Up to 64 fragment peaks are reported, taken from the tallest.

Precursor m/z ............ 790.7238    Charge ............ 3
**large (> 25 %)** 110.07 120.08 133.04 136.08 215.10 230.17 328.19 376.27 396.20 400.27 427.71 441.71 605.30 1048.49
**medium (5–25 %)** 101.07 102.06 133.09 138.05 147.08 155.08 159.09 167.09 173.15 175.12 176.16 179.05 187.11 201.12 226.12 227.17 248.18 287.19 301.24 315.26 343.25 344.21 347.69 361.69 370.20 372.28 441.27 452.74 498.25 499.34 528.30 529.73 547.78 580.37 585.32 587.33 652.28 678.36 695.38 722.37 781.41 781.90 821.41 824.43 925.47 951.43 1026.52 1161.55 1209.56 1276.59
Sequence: (tmt)-NPSGHC(cam)LVDLPGLEGC(cam)YPR
Confidence in the match: 99%
Other candidates: -
Mods: a TMT 6/10/11-plex tag on the N-terminus, carbamidomethylation on C6 and carbamidomethylation on C16
Formula: C99[13C]4H161N28[15N]O31S2
Intensity explained: 48%
Protein match: VWFD domain-containing protein (A0A3Q2HF40)
Residues: 1076-1094
Species: Equus caballus
Measured neutral mass: 2369.150 Da
Residues whose order the peaks leave open: G12-E14, G15-P18
Annotation: 102.06 is imm. E, 110.07 is imm. H, 133.04 is imm. C(cam), 136.08 is imm. Y, 175.12 is y1, 230.17 is whole tag, 328.19 is int LVD, 344.21 is b1, 361.69 is b5++, 441.27 is b2, 441.71 is b6++, 498.25 is b7++, 528.30 is b3, 547.78 is b8++, 585.32 is b4, 605.30 is b9++, 652.28 is y5, 722.37 is b5, 951.43 is y8, 1048.49 is y9, 1161.55 is y10, 1276.59 is y11

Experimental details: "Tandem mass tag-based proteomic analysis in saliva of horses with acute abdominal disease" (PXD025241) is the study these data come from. The sample originates from Equus caballus. Sample conditions: material: saliva; mixed conditions: acute abdominal disease and healthy horses with pooled internal standard. The enzyme used for digestion was trypsin. The mass spectrometer used for acquisition was Q Exactive Plus.